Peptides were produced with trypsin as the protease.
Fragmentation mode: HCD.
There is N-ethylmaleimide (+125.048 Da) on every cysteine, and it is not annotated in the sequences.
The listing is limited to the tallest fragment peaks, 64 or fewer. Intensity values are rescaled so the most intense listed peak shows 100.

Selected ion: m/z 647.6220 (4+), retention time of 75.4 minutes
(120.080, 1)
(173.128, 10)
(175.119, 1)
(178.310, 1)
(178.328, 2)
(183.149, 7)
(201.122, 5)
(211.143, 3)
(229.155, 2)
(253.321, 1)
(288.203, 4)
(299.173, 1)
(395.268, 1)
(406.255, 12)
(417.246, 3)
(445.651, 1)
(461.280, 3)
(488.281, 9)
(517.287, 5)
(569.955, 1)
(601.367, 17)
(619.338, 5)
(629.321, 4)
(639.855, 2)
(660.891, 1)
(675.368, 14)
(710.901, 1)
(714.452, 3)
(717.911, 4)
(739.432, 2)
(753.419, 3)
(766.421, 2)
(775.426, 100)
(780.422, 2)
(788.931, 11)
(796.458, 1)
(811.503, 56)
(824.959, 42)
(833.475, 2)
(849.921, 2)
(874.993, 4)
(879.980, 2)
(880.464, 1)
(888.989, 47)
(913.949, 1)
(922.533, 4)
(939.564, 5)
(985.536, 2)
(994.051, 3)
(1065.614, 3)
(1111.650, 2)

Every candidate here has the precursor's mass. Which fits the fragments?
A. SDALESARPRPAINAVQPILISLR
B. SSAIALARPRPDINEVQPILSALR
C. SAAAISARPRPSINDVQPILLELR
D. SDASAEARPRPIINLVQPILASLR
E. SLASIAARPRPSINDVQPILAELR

Choice E (SLASIAARPRPSINDVQPILAELR).

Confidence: very strong
Matched peaks: 173.13 [a_2]; 175.12 [y_1]; 183.15 [internal PI-CO]; 201.12 [b_2]; 211.14 [internal PI]; 288.20 [y_2]; 395.27 [internal PILA]; 406.26 [y_7++]; 417.25 [y_3]; 461.28 [y_8-H2O++]; 488.28 [y_4]; 517.29 [b_15+++]; 601.37 [y_5]; 660.89 [b_13++]; 714.45 [y_6]; 717.91 [b_14++]; 753.42 [b_8-NH3]; 766.42 [b_15-H2O++]; 775.43 [b_15++]; 796.46 [y_22+++]; 811.50 [y_7]; 824.96 [b_16++]; 879.98 [b_17-H2O++]; 888.99 [b_17++]; 922.53 [y_8-NH3]; 939.56 [y_8]; 985.54 [b_19-NH3++]; 994.05 [b_19++]